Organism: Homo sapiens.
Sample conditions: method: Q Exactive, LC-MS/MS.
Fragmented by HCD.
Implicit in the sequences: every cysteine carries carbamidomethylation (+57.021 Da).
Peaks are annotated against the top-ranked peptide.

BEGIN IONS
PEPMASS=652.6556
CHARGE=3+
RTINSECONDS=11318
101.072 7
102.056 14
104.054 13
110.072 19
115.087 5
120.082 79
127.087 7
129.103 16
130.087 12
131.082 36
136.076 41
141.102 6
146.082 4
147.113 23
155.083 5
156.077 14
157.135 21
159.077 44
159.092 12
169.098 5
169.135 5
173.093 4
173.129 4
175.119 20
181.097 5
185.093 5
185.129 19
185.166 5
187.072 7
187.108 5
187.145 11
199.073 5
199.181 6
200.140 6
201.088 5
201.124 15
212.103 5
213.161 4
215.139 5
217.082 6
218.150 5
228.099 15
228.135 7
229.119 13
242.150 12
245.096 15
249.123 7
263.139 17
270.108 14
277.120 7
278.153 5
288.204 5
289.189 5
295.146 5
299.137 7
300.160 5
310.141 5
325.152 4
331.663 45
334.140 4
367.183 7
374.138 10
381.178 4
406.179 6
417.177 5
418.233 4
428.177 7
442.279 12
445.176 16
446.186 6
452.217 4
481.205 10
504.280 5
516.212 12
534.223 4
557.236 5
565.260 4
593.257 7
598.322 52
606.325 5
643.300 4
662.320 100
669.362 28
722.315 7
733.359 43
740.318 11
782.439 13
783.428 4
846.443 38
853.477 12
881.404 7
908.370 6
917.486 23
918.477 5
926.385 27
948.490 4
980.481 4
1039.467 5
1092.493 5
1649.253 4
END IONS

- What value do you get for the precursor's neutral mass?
  In daltons, 1954.945, from (m/z − 1.00728) × 3.

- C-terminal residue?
  It is lysine (K).

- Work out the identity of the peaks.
  Imm-E 102.056; Imm-M 104.054; Imm-F 120.082; y1-H2O 129.103; y1-NH3 130.087; a2 131.082; AP-CO internal 141.102; y1 147.113; IA-CO internal 157.135; b2 159.077; AP internal 169.098; AE-CO internal 173.093; IA internal 185.129; AD internal 187.072; y2-H2O 200.140; AE internal 201.088; y2-NH3 201.124; y2 218.150; b3-H2O 228.099; DI internal 229.119; PM[Oxidation] internal 245.096; EF-CO internal 249.123; EF internal 277.120; y3 289.189; FF internal 295.146; b4-H2O 299.137; y6++ 331.663; FAD internal 334.140; y7++ 367.183; PM[Oxidation]E internal 374.138; y4 418.233; b5-H2O 428.177; APM[Oxidation]E internal 445.176; b5 446.186; PM[Oxidation]EAA internal 516.212; y5 565.260; b6 593.257; y6-CH4SO 598.322; y6 662.320; y7-CH4SO 669.362; b7-H2O 722.315; y7 733.359; b7 740.318; y8-CH4SO 782.439; y8 846.443; y9-CH4SO 853.477; b9-H2O 908.370; y9 917.486; b9 926.385; b10 1039.467; b11-H2O 1092.493

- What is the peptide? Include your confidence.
  SASAEFFADIALAPM[Oxidation]EAAK 0.99

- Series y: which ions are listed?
  y1, y2, y3, y4, y5, y6, y7, y8 and y9.

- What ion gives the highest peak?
  The peak at m/z 662.320 is the ion y6, which here means the last 6 residues (PMEAAK), charge 1+.